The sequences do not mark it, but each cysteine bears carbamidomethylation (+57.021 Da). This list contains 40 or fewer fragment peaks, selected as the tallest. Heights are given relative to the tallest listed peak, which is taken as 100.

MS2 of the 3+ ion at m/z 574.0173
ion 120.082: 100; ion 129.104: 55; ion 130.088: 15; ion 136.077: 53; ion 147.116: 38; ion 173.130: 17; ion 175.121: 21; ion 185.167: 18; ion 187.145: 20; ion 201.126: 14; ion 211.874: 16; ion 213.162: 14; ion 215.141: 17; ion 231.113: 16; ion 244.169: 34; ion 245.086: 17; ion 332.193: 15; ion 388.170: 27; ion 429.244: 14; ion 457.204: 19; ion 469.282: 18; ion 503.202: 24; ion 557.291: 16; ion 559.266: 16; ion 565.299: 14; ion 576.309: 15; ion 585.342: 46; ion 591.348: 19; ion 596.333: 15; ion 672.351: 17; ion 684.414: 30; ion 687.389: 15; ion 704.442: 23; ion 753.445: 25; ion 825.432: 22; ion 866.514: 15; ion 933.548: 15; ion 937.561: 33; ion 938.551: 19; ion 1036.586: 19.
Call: TVRPGELLAVVGPVGAGK
How sure: high
Competing matches: none close
Modified residues: none
Molecular formula: C77H134N22O22
Calculated mass: 1719.0043 Da
Share of listed intensity explained: 34%
Specificity: one end was not made by the enzyme
Order not fixed by the main ion series: T1-V2, R3-L7, G12-V14, G15-G17
What each peak is: y1-H2O 129.10 | y1-NH3 130.09 | y1 147.12 | a2 173.13 | b2 201.13 | y4 332.19 | b9++ 469.28 | y7 585.34 | y8 684.41 | b7 753.45 | b8 866.51 | b9 937.56

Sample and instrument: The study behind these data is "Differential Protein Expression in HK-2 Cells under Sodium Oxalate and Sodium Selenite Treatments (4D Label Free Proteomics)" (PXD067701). Organism of origin: Homo sapiens. Protease for the digest: trypsin. Precursors were fragmented using HCD; instrument: Q Exactive.